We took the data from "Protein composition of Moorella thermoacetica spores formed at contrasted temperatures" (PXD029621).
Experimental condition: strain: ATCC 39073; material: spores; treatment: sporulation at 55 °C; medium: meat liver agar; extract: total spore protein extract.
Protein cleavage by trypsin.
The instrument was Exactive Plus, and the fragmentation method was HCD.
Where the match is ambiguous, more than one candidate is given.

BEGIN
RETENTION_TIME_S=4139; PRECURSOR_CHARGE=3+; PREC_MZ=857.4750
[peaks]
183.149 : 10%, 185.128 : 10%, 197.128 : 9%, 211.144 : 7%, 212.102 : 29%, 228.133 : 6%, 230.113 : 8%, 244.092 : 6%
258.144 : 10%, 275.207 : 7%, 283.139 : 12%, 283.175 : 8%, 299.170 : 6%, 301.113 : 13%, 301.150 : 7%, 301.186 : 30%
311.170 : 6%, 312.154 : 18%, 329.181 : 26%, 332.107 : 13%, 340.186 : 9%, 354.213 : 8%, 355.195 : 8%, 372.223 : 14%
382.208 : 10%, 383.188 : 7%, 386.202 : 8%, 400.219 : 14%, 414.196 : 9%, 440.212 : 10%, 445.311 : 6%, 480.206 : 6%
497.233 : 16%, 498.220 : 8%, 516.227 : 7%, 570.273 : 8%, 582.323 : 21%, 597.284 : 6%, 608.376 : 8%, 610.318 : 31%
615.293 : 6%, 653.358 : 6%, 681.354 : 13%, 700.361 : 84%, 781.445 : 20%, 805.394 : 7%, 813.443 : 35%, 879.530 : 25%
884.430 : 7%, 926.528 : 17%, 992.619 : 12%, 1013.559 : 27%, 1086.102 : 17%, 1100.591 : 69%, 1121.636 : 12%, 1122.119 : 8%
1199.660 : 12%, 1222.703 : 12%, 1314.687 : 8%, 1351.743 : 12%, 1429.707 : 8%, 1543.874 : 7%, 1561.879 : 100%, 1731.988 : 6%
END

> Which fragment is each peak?
275.207	y(2) +KK
445.311	y(4) +GI
608.376	y(5) +Y
879.530	y(8) +GTL
992.619	y(9) +I
1222.703	y(11) +TE
1351.743	y(12) +E
1561.879	y(14) +PI
781.445	y(14) 2+
1731.988	y(16) +GI
1086.102	y(20) 2+
1199.660	y(23) 2+ +GVA
230.113	b(3) +ATG
329.181	b(4) +V
400.219	b(5) +A
1543.874	y(14)-H2O
212.102	b(3)-H2O
311.170	b(4)-H2O
382.208	b(5)-H2O
301.186	a(4)
372.223	a(5)
228.133	internal GVA
258.144	internal TGV
299.170	internal QGI
301.113	internal DQG
312.154	internal PVD
340.186	internal PIE
414.196	internal DQGI
440.212	internal PVDQ
497.233	internal PVDQG
570.273	internal PIETE
610.318	internal PVDQGI

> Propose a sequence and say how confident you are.
ATGVAPVDQGIPIETEIGTLYGIKK (secure, 99%)
Probable co-eluting peptide: LATDDVSSLLPALEDR, 2+, precursor 857.95. Ions: b(2) 185.128, b(5) 516.227, b(6) 615.293, y(6) 700.361, y(7) 813.443, y(8) 926.528, y(9) 1013.559, y(10) 1100.591, y(12) 1314.687, y(13) 1429.707